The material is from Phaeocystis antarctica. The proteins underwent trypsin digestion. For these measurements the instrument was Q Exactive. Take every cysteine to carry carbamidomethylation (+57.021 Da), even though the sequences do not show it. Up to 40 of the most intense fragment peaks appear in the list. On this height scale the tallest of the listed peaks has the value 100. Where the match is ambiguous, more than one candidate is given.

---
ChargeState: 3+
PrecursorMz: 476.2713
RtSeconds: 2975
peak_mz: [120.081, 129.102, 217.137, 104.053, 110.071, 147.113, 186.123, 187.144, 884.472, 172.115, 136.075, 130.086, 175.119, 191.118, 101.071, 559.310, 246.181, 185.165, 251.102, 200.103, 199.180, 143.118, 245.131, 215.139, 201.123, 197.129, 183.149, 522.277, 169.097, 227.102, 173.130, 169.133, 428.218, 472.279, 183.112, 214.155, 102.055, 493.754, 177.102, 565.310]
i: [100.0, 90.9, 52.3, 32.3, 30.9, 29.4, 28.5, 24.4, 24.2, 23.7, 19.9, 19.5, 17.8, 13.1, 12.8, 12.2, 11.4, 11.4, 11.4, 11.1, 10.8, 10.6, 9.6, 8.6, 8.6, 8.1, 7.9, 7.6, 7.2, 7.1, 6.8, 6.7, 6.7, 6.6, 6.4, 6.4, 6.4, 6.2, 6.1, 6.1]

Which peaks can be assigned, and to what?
[(102.055, "immonium E"), (104.053, "immonium M"), (129.102, "y1-H2O"), (130.086, "y1-NH3"), (147.113, "y1"), (217.137, "a2"), (245.131, "b2"), (246.181, "y2"), (472.279, "y4"), (559.310, "y5"), (884.472, "y8")]

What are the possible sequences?
  MLLGKPLDSPEVK | secure

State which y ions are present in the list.
y1, y2, y4, y5 and y8.

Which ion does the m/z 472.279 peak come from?
The peak at m/z 472.279 belongs to y4, i.e. the last 4 residues (PEVK), charge 1+.